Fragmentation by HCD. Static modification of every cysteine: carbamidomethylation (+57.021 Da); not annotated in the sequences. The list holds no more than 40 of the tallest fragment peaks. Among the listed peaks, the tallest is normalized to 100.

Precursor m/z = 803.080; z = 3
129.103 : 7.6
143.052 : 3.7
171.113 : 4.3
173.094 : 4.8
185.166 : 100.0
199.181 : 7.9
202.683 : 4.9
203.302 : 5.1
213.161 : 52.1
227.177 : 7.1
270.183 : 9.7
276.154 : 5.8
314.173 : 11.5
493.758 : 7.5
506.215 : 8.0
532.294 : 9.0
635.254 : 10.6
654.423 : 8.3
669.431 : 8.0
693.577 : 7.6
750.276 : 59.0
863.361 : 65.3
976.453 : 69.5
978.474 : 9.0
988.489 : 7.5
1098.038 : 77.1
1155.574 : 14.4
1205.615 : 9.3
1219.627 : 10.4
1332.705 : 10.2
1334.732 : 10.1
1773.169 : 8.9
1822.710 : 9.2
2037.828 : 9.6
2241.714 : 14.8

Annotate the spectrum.
* 129.103 = y1-H2O
* 171.113 = int. LG
* 185.166 = a2
* 199.181 = int. LI-CO
* 213.161 = b2
* 227.177 = int. LI
* 270.183 = b3
* 276.154 = y2
* 314.173 = int. AEL
* 506.215 = y4
* 635.254 = y5
* 750.276 = y6
* 863.361 = y7
* 976.453 = y8
* 1098.038 = y19 2+
* 1219.627 = b11
* 1332.705 = b12

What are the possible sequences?
VLGYDETIKAELVLIDEDDEK
Probability correct: 0.99

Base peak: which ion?
Peak m/z 185.166 -> a2: the first 2 residues (VL), charge 1+, minus CO.

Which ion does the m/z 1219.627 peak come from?
m/z 1219.627: b11, the first 11 residues (VLGYDETIKAE), charge 1+.

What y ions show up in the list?
y2, y4, y5, y6, y7, y8 and y19.

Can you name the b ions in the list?
b2, b3, b11 and b12.